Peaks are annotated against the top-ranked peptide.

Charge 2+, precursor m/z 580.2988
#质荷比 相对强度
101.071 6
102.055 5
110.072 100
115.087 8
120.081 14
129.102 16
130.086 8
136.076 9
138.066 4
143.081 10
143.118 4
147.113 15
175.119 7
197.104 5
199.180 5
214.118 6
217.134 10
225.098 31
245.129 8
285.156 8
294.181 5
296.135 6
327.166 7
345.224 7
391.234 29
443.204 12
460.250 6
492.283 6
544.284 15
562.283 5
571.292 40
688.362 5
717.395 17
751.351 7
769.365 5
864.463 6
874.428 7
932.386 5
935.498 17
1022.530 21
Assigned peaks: y1 at 147.113, y2 at 294.181, y3 at 391.234, y4 at 492.283, y6 at 717.395, y7 at 864.463, y8 at 935.498, y9 at 1022.530, b2 at 225.098, b3 at 296.135, b4 at 443.204, b7 at 769.365, y1-H2O at 129.102, y1-NH3 at 130.086, b7-H2O at 751.351, a2 at 197.104, prec-H2O^2 at 571.292, internal-FP-CO at 217.134, internal-FP at 245.129, internal-PQT at 327.166, Imm-Q at 101.071, Imm-H at 110.072, Imm-F at 120.081
Leading candidate: HSAFPQTPFK
How sure: almost certain
PTMs: none; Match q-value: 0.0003; Taxon: Mus musculus; Order taken from the database: P5-Q6

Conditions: The sample material stems from Mus musculus. Experimental condition: material: brain. Protein digestion was performed with trypsin. Run on Q Exactive.